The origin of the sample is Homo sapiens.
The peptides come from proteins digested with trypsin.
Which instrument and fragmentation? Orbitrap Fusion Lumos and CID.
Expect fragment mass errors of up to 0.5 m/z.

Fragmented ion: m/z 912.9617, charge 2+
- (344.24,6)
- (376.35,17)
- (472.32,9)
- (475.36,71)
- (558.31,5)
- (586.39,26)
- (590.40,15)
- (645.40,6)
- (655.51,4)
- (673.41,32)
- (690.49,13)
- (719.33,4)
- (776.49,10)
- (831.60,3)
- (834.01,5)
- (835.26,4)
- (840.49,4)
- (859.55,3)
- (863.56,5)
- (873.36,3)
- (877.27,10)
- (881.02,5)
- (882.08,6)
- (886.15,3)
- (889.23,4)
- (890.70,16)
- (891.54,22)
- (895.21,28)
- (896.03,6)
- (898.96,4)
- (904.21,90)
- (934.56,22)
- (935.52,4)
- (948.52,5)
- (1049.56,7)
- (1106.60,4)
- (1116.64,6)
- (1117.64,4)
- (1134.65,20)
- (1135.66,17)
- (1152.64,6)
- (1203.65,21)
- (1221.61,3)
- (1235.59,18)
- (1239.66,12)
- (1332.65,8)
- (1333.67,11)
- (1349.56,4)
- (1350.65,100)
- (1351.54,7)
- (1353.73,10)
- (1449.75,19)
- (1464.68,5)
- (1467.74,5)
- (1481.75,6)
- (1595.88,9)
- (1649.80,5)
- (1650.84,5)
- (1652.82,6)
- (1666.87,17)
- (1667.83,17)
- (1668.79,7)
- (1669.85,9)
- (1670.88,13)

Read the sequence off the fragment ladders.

The precursor ion at m/z 912.9617 carries charge 2+, so its neutral mass is 1823.909 Da.

Here is the y series, read from the C-terminus and starting from water plus a proton (19.018):
y1 376.35: +357.33 = K(+229.16)
y2 475.36: +99.01 = V
y3 590.40: +115.04 = D
y4 719.33: +128.93 = E
y5 776.49: +57.16 = G
y7 934.56: +158.07 = tentatively A + S, or G + T, order unknown
y? 1152.64: +218.08 = tentatively A + F, or A + M(+15.99), or M + S, order unknown
y? 1239.66: +87.02 = S
y? 1353.73: +114.07 = N
y? 1481.75: +128.02 = Q
Subtract the last y ion from the whole peptide (MH+): 343.17 = N with the terminal +229.16

b ladder (N-terminus first), start = proton (1.007):
b1 344.24: +343.23 = N with the terminal +229.16
b2 472.32: +128.08 = Q
b3 586.39: +114.07 = N
b4 673.41: +87.02 = S
b? 891.54: +218.13 = tentatively A + F, or A + M(+15.99), or M + S, order unknown
b? 948.52: +56.98 = G
b? 1049.56: +101.04 = T
b? 1106.60: +57.04 = G
b? 1235.59: +128.99 = E
b? 1350.65: +115.06 = D
b? 1449.75: +99.10 = V
MH+ - H2O - last b ion: 357.16 = K(+229.16)

From these steps alone: [TMT6plex]-NQNS[218.13 Da]GTGEDVK[TMT6plex].

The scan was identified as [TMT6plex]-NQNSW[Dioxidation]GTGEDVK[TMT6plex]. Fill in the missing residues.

W[Dioxidation] accounts for the 218.13 gap (calc. 218.069).
Whole peptide: calculated 1823.906 Da, measured 1823.909.

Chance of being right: 0.90
Interpreted peaks: 344.24 (b1); 376.35 (y1); 472.32 (b2); 475.36 (y2); 558.31 (a3); 586.39 (b3); 590.40 (y3); 645.40 (a4); 655.51 (b4-H2O); 673.41 (b4); 719.33 (y4); 776.49 (y5); 859.55 (y6-H2O); 863.56 (a5); 873.36 (b5-H2O); 891.54 (b5); 904.21 (precursor-H2O++); 934.56 (y7); 935.52 (y7 M+1); 948.52 (b6); 1049.56 (b7); 1106.60 (b8); 1134.65 (y8-H2O); 1135.66 (y8-H2O M+1); 1152.64 (y8); 1221.61 (y9-H2O); 1235.59 (b9); 1239.66 (y9); 1332.65 (b10-H2O); 1333.67 (b10-NH3); 1350.65 (b10); 1351.54 (b10 M+1); 1353.73 (y10); 1449.75 (b11); 1464.68 (y11-NH3); 1481.75 (y11)